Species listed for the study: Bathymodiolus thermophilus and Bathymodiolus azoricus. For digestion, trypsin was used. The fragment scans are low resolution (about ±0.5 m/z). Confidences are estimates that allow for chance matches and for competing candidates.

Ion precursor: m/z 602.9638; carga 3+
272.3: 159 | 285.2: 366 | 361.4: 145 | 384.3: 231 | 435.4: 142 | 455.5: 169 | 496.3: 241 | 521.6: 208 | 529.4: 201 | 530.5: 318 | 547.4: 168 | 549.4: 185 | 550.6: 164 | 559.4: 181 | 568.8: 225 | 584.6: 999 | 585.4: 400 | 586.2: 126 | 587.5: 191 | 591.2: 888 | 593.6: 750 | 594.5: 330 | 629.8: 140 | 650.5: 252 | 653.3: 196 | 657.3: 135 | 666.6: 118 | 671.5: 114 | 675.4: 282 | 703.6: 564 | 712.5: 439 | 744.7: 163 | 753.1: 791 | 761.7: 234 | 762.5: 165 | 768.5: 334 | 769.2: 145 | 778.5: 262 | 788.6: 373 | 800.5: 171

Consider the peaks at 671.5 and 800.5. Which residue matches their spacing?
The peaks are 129.0 apart, matching glutamate (E) with residue mass 129.0.

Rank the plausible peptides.
NGLVTWETQQTNYPR
How sure: 99%

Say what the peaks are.
* 272.3 = y2+
* 285.2 = b3+
* 384.3 = b4+
* 435.4 = y3+
* 549.4 = y4+
* 568.8 = y9++
* 650.5 = y5+
* 671.5 = b6+
* 712.5 = y11++
* 768.5 = b13++
* 778.5 = y6+
* 800.5 = b7+